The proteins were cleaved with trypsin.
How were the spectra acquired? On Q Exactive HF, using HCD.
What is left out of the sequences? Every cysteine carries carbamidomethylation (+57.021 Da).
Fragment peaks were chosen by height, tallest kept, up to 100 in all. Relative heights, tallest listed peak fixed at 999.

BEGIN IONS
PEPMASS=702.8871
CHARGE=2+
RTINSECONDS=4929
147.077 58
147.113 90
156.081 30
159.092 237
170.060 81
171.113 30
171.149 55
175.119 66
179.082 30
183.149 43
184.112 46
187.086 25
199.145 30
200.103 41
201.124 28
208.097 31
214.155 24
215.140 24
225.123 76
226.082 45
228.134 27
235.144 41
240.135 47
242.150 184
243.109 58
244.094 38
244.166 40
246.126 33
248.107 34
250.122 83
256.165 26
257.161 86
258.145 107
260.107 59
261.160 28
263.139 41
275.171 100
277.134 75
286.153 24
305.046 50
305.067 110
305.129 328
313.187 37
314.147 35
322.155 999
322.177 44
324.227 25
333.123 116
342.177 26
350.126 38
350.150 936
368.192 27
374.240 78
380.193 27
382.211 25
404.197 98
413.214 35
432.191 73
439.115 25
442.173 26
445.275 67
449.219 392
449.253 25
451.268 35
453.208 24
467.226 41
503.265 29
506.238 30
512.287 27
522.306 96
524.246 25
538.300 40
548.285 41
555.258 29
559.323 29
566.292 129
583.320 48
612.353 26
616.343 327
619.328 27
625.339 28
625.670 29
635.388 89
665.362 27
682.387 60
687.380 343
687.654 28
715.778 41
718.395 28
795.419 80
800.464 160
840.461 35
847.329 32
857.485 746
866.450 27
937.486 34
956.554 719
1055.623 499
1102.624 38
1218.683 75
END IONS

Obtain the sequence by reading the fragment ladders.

The precursor has m/z 702.8871 and charge 2+, which gives a neutral mass of 1403.760 Da.

y ladder (C-terminus first), start = water + proton (19.018):
y1 147.113: +128.095 = K
y2 275.171: +128.058 = Q
y3 374.240: +99.069 = V
y4 445.275: +71.035 = A
y5 559.323: +114.048 = N
y6 616.343: +57.020 = G
y7 687.380: +71.037 = A
y8 800.464: +113.084 = L/I
y9 857.485: +57.021 = G
y10 956.554: +99.069 = V
y11 1055.623: +99.069 = V
y12 1218.683: +163.060 = Y
Subtracting the last y ion from MH+: 186.08 = W

b series, read from the N-terminus, starting from a proton (1.007):
b2 350.150: +349.143 = a gap, perhaps W + Y
b3 449.219: +99.069 = V
b4 548.285: +99.066 = V
b6 718.395: +170.110 = a gap, perhaps A + V, or G + L/I

We match the spectrum to WYVVGLAGNAVQK, calculated mass 1403.756 Da. Telling L from I takes more than these masses.

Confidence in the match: near certain, 99%
Labelled peaks: 147.113 (y1) | 275.171 (y2) | 374.240 (y3) | 445.275 (y4) | 559.323 (y5) | 616.343 (y6) | 687.380 (y7) | 800.464 (y8) | 857.485 (y9) | 956.554 (y10) | 1055.623 (y11) | 1218.683 (y12) | 350.150 (b2) | 449.219 (b3) | 548.285 (b4) | 718.395 (b6) | 257.161 (y2-H2O) | 258.145 (y2-NH3) | 840.461 (y9-NH3) | 322.155 (a2) | 171.113 (int GL) | 171.149 (int VV-CO) | 199.145 (int VV) | 228.134 (int VQ) | 235.144 (int YV-CO) | 242.150 (int GLA) | 243.109 (int AGN) | 256.165 (int VVG) | 263.139 (int YV) | 314.147 (int AGNA) | 342.177 (int GNAV) | 413.214 (int NAVQ) | 159.092 (imm(W))